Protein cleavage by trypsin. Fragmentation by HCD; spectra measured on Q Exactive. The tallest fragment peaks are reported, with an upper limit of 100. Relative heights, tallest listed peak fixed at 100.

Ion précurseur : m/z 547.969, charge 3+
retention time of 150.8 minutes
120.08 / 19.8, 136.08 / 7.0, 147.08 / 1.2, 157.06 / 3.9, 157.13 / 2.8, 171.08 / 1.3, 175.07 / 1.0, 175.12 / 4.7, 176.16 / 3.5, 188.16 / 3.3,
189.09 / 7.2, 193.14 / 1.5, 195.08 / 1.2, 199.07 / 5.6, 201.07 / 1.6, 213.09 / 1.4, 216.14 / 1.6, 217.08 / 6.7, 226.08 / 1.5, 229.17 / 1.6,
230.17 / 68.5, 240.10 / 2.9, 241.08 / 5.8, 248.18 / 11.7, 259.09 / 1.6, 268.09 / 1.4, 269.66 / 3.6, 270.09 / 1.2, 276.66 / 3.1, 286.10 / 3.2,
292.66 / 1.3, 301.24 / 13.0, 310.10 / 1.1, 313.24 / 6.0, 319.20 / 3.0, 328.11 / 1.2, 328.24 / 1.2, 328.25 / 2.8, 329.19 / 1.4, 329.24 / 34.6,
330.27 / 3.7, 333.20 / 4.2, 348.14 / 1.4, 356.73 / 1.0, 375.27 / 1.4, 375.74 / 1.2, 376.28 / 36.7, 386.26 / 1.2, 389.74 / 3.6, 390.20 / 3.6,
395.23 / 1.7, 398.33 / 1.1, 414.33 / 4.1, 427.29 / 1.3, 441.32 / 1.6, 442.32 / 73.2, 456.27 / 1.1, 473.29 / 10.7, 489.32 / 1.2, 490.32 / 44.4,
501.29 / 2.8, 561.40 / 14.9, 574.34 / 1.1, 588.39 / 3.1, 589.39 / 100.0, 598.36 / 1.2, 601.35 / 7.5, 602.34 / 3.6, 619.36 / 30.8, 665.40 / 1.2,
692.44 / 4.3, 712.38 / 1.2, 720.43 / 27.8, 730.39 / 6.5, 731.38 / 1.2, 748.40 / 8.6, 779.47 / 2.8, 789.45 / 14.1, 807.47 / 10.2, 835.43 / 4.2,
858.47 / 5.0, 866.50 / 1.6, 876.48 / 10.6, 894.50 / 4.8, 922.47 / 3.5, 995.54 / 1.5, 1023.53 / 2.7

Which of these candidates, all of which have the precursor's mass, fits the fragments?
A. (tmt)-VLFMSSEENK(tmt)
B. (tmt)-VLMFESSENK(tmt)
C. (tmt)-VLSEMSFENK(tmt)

A. Count of matched b and y ions: 13 for A, 8 for B and 8 for C.

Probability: 0.99
Peak assignments: 120.08 Imm-F | 147.08 internal SS-CO | 157.06 internal SS-H2O | 175.07 internal SS | 189.09 internal SE-CO | 199.07 internal SE-H2O | 217.08 internal SE | 230.17 intact tag | 241.08 internal EE-H2O | 259.09 internal EE | 301.24 a1 | 329.24 b1 | 376.28 y1 | 414.33 a2 | 442.32 b2 | 473.29 y2-NH3 | 490.32 y2 | 561.40 a3 | 589.39 b3 | 601.35 y3-H2O | 602.34 y3-NH3 | 619.36 y3 | 692.44 a4 | 720.43 b4 | 730.39 y4-H2O | 731.38 y4-NH3 | 748.40 y4 | 779.47 a5 | 789.45 b5-H2O | 807.47 b5 | 835.43 y5 | 866.50 a6 | 876.48 b6-H2O | 894.50 b6 | 922.47 y6 | 995.54 a7 | 1023.53 b7